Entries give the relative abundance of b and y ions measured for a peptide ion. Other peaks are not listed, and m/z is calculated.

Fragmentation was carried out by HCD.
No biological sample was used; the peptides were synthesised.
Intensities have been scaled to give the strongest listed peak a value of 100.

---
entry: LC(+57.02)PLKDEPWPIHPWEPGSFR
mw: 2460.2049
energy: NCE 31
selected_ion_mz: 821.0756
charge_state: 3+
m_z: [175.119, 274.122, 371.175, 484.259, 488.238, 556.767, 563.294, 618.808, 661.836, 692.336, 743.879, 803.402, 856.423, 878.416, 925.436, 975.468, 989.484, 1046.026, 1094.552, 1112.527, 1139.555, 1225.611, 1322.664, 1349.692, 1605.796]
ab: [7, 23, 3, 2, 19, 13, 31, 3, 13, 10, 4, 24, 7, 8, 19, 100, 19, 4, 36, 17, 6, 3, 11, 6, 2]
ann: ["y1", "b2", "b3", "b4", "y8++", "y9++", "y5", "b10++", "y11++", "y6", "b12++", "y13++", "b7", "y7", "y15++", "y8", "y16++", "y17++", "y18++", "y9", "b9", "y10", "y11", "b11", "y13"]

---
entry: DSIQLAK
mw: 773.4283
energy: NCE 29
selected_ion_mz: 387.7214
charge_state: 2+
m_z: [147.113, 203.066, 218.150, 286.692, 316.150, 330.208, 331.234, 444.209, 459.293, 557.293, 572.377, 659.409]
ab: [59, 37, 70, 9, 4, 1, 77, 4, 100, 1, 96, 17]
ann: ["y1", "b2", "y2", "y5++", "b3", "y6++", "y3", "b4", "y4", "b5", "y5", "y6"]

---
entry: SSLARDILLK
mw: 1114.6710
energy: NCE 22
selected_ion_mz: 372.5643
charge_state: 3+
m_z: [147.113, 175.071, 187.144, 260.197, 288.155, 315.664, 373.281, 379.250, 414.769, 471.311, 485.290, 486.365, 514.827, 601.392, 630.321, 743.405, 856.489]
ab: [9, 14, 1, 5, 1, 1, 5, 2, 32, 100, 1, 2, 59, 1, 1, 1, 1]
ann: ["y1", "b2", "y3++", "y2", "b3", "b6++", "y3", "y6++", "y7++", "y8++", "b9++", "y4", "y9++", "y5", "b6", "b7", "b8"]

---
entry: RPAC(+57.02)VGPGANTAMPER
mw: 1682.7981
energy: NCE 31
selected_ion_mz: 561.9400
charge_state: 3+
m_z: [175.119, 201.111, 243.118, 254.161, 266.631, 292.652, 304.162, 321.163, 325.198, 352.673, 369.689, 398.200, 401.214, 433.719, 485.229, 490.740, 522.251, 532.255, 541.264, 550.761, 576.783, 584.297, 603.292, 641.319, 704.340, 795.393, 818.383, 866.430, 889.420, 946.441, 980.473, 1043.494, 1100.515, 1152.558]
ab: [18, 7, 2, 6, 1, 4, 2, 14, 6, 1, 8, 25, 71, 14, 29, 8, 14, 97, 20, 5, 2, 29, 86, 100, 44, 46, 40, 42, 7, 13, 21, 7, 4, 2]
ann: ["y1", "y3++", "b4++", "b2", "y4++", "b5++", "y2", "b6++", "b3", "y6++", "b7++", "b8++", "y3", "b9++", "b4", "b10++", "y10++", "y4", "b11++", "y11++", "b12++", "b5", "y5", "b6", "y6", "b8", "y7", "b9", "y8", "y9", "b10", "y10", "y11", "b12"]

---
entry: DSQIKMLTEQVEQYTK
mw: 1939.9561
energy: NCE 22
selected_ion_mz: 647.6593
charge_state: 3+
m_z: [147.113, 203.066, 248.160, 331.125, 334.666, 384.200, 411.224, 444.209, 448.230, 459.242, 512.751, 523.763, 539.282, 563.275, 587.792, 619.817, 637.326, 668.325, 685.337, 701.848, 703.344, 749.385, 765.877, 767.393, 805.927, 816.428, 847.409, 869.956, 895.452, 897.933, 917.476, 1024.495, 1046.519, 1125.542, 1174.577]
ab: [13, 13, 12, 13, 2, 13, 14, 21, 19, 9, 12, 14, 20, 15, 42, 7, 32, 100, 4, 7, 10, 41, 2, 71, 33, 36, 3, 23, 46, 12, 23, 14, 20, 7, 21]
ann: ["y1", "b2", "y2", "b3", "y5++", "y6++", "y3", "b4", "y7++", "b8++", "y8++", "b9++", "y4", "y9++", "b10++", "y10++", "b11++", "y5", "y11++", "b12++", "b6", "y12++", "b13++", "y6", "y13++", "b7", "b14++", "y14++", "y7", "b15++", "b8", "y8", "b9", "y9", "b10"]

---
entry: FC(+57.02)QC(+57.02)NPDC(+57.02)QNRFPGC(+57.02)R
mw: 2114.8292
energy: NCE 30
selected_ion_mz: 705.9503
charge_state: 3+
m_z: [175.119, 308.106, 436.165, 489.224, 596.196, 597.766, 655.280, 703.806, 760.828, 840.843, 904.872, 984.888]
ab: [5, 23, 3, 3, 3, 22, 5, 95, 41, 94, 100, 12]
ann: ["y1", "b2", "b3", "y4", "b4", "y9++", "y10++", "y11++", "y12++", "y13++", "y14++", "y15++"]

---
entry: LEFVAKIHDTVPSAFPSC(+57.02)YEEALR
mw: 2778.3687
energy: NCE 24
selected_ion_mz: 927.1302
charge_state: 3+
m_z: [175.119, 243.134, 390.202, 489.271, 527.290, 560.308, 562.756, 577.814, 617.325, 627.348, 636.290, 719.390, 754.909, 763.851, 780.389, 828.443, 1027.451, 1124.504, 1146.060, 1253.689, 1271.573, 1342.610, 1429.642, 1508.811, 1526.694, 1655.879]
ab: [4, 21, 10, 8, 8, 5, 55, 13, 4, 21, 12, 4, 12, 69, 4, 25, 11, 100, 6, 45, 18, 5, 6, 5, 30, 8]
ann: ["y1", "b2", "b3", "b4", "b9++", "b5", "y9++", "b10++", "y5", "b11++", "y10++", "b13++", "b14++", "y13++", "y6", "b15++", "y8", "y9", "y20++", "b11", "y10", "y11", "y12", "b14", "y13", "b15"]

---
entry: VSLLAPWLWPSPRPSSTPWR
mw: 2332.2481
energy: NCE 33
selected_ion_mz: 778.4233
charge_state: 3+
m_z: [175.119, 187.108, 300.192, 413.276, 484.313, 634.331, 727.370, 783.912, 830.416, 876.952, 925.478, 960.997, 1017.539, 1074.081, 1117.597, 1170.601]
ab: [5, 5, 5, 6, 2, 11, 12, 6, 3, 4, 100, 31, 10, 3, 4, 2]
ann: ["y1", "b2", "b3", "b4", "b5", "y11++", "y12++", "y13++", "y7", "y14++", "y15++", "y16++", "y17++", "y18++", "y19++", "y10"]

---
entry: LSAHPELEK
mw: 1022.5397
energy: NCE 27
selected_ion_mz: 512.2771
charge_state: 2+
m_z: [147.113, 201.123, 272.160, 276.155, 318.161, 374.703, 376.701, 389.239, 409.219, 412.219, 439.224, 455.735, 506.272, 518.282, 615.335, 635.315, 748.399, 752.394, 823.431, 877.441, 910.463]
ab: [24, 13, 1, 6, 1, 1, 31, 9, 41, 44, 2, 79, 1, 3, 100, 8, 9, 20, 20, 23, 15]
ann: ["y1", "b2", "b3", "y2", "b6++", "b7++", "y6++", "y3", "b4", "y7++", "b8++", "y8++", "b5", "y4", "y5", "b6", "b7", "y6", "y7", "b8", "y8"]

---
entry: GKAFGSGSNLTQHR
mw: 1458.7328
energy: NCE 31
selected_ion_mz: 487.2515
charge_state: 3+
m_z: [156.593, 175.119, 186.124, 257.161, 271.146, 312.178, 327.688, 384.709, 403.693, 404.229, 428.225, 440.236, 456.736, 460.235, 500.252, 510.759, 528.763, 541.284, 548.283, 602.297, 605.304, 637.815, 643.318, 654.368, 692.336, 768.411, 806.379, 855.443, 912.465, 999.497, 1056.518]
ab: [3, 27, 58, 20, 11, 27, 7, 7, 3, 8, 7, 43, 12, 4, 21, 4, 59, 100, 6, 61, 8, 64, 3, 25, 7, 13, 29, 6, 12, 8, 17]
ann: ["y2++", "y1", "b2", "b3", "y4++", "y2", "y5++", "y6++", "b9++", "b4", "y7++", "y3", "y8++", "b10++", "y9++", "b11++", "y10++", "y4", "b6", "y11++", "b7", "y12++", "b13++", "y5", "b8", "y6", "b9", "y7", "y8", "y9", "y10"]